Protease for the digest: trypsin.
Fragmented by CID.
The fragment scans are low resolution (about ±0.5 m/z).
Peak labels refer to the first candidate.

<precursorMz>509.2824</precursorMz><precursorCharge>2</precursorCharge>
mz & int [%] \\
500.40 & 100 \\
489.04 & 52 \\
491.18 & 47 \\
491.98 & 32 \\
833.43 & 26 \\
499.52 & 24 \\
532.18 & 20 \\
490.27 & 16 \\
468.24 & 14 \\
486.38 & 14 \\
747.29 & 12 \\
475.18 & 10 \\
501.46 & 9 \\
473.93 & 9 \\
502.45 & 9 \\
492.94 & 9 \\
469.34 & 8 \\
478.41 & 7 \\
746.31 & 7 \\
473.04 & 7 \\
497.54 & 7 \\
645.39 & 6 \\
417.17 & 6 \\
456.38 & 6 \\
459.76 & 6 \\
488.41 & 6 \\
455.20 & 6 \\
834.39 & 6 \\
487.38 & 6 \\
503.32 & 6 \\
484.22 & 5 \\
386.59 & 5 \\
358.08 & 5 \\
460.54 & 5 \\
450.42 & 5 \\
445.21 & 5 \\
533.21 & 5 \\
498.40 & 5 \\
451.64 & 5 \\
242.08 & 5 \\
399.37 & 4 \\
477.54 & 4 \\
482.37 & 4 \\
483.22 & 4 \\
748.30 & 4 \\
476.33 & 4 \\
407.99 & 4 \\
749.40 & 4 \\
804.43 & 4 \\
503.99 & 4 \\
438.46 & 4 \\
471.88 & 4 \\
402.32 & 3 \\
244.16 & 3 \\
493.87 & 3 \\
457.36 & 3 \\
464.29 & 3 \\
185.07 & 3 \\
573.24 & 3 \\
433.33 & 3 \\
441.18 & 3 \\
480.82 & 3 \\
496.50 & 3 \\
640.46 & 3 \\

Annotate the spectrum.
mz,ion
358.08,y3
445.21,y4
532.18,y5
645.39,y6
833.43,y8
185.07,b2
486.38,b5
573.24,b6
468.24,b5-H2O
500.40,precursor-H2O^2
487.38,b5 M+1
533.21,y5 M+1
834.39,y8 M+1

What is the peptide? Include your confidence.
LASTISSNPK (firm)

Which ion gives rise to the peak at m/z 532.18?
It is y5 at m/z 532.18: the last 5 residues (SSNPK), charge 1+.